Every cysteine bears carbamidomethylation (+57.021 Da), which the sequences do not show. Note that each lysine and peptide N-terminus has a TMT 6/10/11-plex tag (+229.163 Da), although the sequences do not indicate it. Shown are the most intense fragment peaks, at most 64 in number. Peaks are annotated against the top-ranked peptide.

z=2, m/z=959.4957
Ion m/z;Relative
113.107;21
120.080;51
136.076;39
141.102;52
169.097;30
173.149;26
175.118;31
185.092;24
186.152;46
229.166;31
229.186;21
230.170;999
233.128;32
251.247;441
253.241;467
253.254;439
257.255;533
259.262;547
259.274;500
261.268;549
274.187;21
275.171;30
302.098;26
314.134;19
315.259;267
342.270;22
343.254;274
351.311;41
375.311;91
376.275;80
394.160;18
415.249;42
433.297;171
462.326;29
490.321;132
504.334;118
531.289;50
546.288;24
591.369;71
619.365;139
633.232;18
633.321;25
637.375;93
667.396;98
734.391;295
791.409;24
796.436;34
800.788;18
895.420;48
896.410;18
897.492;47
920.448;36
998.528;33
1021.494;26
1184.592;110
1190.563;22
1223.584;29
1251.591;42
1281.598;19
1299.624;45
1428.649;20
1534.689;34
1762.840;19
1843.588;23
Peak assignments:
376.28,y1
433.30,y2
504.33,y3
667.40,y4
796.44,y5
897.49,y6
998.53,y7
1184.59,y9
1299.62,y10
1428.65,y11
343.25,b1
490.32,b2
619.37,b3
734.39,b4
791.41,b5
920.45,b6
1021.49,b7
1251.59,b9
1281.60,y10-H2O
315.26,a1
462.33,a2
591.37,a3
302.10,EN[Deamidated]G internal
394.16,TEY internal
120.08,imm F
136.08,imm Y
230.17,tag ion
Ranked matches:
1. IFEN[Deamidated]GETTEYAGK: 0.99
Mods: deamidation on N4 | Molecular formula: C80[13C]8H134N16[15N]2O29 | Calculated mass: 1916.9773 Da | Error: -0.2 ppm | Cleavages seen: 12 of 12 | Measured neutral mass: 1916.977 Da | Residues whose order the peaks leave open: none

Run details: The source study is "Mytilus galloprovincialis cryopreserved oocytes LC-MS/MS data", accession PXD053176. Source species: Mytilus galloprovincialis. The sample: material: oocytes; multiplexed conditions: seawater control, DMSO 1.5 M, ethylene glycol 1.5 M, each cryoprotectant with flash freezing or monitored slow freezing; fraction: 3. The proteins underwent trypsin digestion. Acquisition instrument: LTQ Orbitrap Elite.